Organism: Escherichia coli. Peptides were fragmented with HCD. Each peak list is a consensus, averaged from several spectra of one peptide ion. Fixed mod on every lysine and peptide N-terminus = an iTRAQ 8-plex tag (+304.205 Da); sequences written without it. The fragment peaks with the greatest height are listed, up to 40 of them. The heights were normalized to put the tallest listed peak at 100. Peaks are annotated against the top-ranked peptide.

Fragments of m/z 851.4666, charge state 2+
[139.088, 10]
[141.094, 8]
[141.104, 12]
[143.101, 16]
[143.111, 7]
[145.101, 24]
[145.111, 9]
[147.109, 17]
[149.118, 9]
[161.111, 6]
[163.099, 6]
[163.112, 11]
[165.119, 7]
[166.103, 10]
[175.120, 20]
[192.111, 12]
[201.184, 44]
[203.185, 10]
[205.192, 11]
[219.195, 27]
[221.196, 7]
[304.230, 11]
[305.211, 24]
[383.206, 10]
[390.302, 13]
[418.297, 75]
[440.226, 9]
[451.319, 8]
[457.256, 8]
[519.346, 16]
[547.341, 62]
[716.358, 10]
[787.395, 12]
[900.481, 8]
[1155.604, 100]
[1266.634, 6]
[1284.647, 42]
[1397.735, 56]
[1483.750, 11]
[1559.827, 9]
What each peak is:
y_1 +R 175.120
y_4 +GPQ 457.256
y_7 +GMA 716.358
y_8 +A 787.395
y_9 +L 900.481
y_12 +PSA 1155.604
y_13 +E 1284.647
b_1 +L 418.297
b_2 +E 547.341
y_3-NH3 383.206
y_4-NH3 440.226
y_13-H2O 1266.634
a_1 390.302
a_2 519.346
tag ion 305.211
Top candidate: LEPSALAGMAGPQR [confident]
Modified residues: only the fixed ones
Backbone bonds with an ion: 7 of 13